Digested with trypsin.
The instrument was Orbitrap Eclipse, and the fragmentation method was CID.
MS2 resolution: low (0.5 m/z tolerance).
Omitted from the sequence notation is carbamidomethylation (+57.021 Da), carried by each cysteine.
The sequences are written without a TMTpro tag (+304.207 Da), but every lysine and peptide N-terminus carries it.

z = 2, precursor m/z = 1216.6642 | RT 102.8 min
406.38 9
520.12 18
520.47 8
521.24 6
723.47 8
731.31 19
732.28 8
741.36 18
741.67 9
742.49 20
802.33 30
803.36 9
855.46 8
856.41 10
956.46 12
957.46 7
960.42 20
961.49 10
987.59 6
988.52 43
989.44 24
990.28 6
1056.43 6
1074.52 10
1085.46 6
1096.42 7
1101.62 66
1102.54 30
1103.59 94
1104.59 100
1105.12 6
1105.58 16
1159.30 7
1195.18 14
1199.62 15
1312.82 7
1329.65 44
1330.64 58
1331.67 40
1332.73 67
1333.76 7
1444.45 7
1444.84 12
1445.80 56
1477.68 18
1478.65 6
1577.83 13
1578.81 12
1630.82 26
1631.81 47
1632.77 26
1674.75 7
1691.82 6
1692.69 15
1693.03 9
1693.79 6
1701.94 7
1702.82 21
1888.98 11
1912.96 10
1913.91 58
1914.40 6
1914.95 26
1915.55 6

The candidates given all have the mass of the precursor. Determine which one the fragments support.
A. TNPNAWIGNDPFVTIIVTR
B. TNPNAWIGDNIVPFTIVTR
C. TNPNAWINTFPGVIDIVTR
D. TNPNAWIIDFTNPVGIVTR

Result: D, TNPNAWIIDFTNPVGIVTR. Match counts for b and y ions: 13 for A, 13 for B, 12 for C and 18 for D.

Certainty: 99%
Fragment annotation: 406.38 b1, 520.12 b2, 723.47 y7-H2O, 731.31 b4, 732.28 b4 isotope, 741.36 y7, 802.33 b5, 803.36 b5 isotope, 855.46 y8, 956.46 y9, 957.46 y9 isotope, 960.42 a6, 988.52 b6, 989.44 b6 isotope, 1085.46 y10-H2O, 1101.62 b7, 1102.54 b7 isotope, 1103.59 y10, 1329.65 b9, 1331.67 y12, 1444.84 y13, 1577.83 b11, 1578.81 b11 isotope, 1630.82 y14, 1674.75 b12-NH3, 1691.82 b12, 1701.94 y15, 1912.96 y17